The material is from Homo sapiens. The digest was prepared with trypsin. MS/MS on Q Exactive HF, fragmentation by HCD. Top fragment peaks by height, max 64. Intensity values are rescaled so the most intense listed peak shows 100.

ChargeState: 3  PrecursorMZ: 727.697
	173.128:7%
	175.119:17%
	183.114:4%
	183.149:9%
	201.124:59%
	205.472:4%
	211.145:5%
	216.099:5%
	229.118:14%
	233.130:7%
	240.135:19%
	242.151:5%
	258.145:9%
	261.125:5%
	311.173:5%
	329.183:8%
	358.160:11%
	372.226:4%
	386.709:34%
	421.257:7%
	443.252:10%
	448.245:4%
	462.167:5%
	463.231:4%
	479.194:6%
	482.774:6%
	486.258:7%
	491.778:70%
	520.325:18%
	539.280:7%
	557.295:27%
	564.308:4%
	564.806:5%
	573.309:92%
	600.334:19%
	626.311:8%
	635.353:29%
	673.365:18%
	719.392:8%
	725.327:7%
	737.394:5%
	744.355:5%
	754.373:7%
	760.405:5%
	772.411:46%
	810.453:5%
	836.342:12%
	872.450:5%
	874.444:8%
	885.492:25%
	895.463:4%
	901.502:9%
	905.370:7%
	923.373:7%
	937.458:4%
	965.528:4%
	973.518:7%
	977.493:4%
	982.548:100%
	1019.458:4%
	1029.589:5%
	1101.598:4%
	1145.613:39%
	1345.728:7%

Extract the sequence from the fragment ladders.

Charge 3+ and m/z 727.697 put the neutral mass of the precursor at 2180.069 Da.

Here is the y series, read from the C-terminus and starting from water plus a proton (19.018):
y1 175.119: +156.101 = R
y3 421.257: +246.138 = a mass that would fit F + V
y4 520.325: +99.068 = V
y5 635.353: +115.028 = D
y6 772.411: +137.058 = H
y7 885.492: +113.081 = L/I
y8 982.548: +97.056 = P
y9 1145.613: +163.065 = Y
y11 1345.728: +200.115 = a mass that would fit L/I + S, or T + V
From the last y ion to the whole peptide (MH+): 835.35 = unidentified residues

b ions in order from the N-terminus, measured from a proton (1.007):
b2 229.118: +228.111 = a mass that would fit D + L/I, or E + V, or M + P
b3 358.160: +129.042 = E
b4 486.258: +128.098 = K
b5 557.295: +71.037 = A
b ion 836.342: +279.047 = unidentified residues
b ion 923.373: +87.031 = S

The complement of y 1145.613 lies 113.10 from b 923.373: L/I

The steps fix [228.111]EKA[279.047]SLYPLHDV[246.138]R, where a mass stands for residues that they leave open. L is written for L/I.

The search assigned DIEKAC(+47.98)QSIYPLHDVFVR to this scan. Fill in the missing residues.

DI weighs 228.111, for the gap of 228.111.
C(+47.98)Q weighs 279.053, for the gap of 279.047.
FV weighs 246.137, for the gap of 246.138.
Whole peptide: calculated 2180.057 Da, measured 2180.069.

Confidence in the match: 0.90
Annotated peaks:
175.119  y(1)
183.149  internal-PL-CO
201.124  a(2)
211.145  internal-PL
216.099  internal-QS
229.118  b(2)
233.130  internal-YP-CO
240.135  internal-EK-H2O
258.145  internal-EK
261.125  internal-YP
311.173  internal-EKA-H2O
329.183  internal-EKA
358.160  b(3)
386.709  y(6)^2+
421.257  y(3)
443.252  y(7)^2+
463.231  internal-PLHD
479.194  internal-KAC(+47.98)Q
482.774  y(8)-H2O^2+
486.258  b(4)
491.778  y(8)^2+
520.325  y(4)
539.280  b(5)-H2O
557.295  b(5)
564.308  y(9)-H2O^2+
564.806  y(9)-H2O^2+ M+1
573.309  y(9)^2+
635.353  y(5)
673.365  y(11)^2+
737.394  y(12)^2+
772.411  y(6)
836.342  b(7)
885.492  y(7)
905.370  b(8)-H2O
923.373  b(8)
965.528  y(8)-NH3
982.548  y(8)
1145.613  y(9)
1345.728  y(11)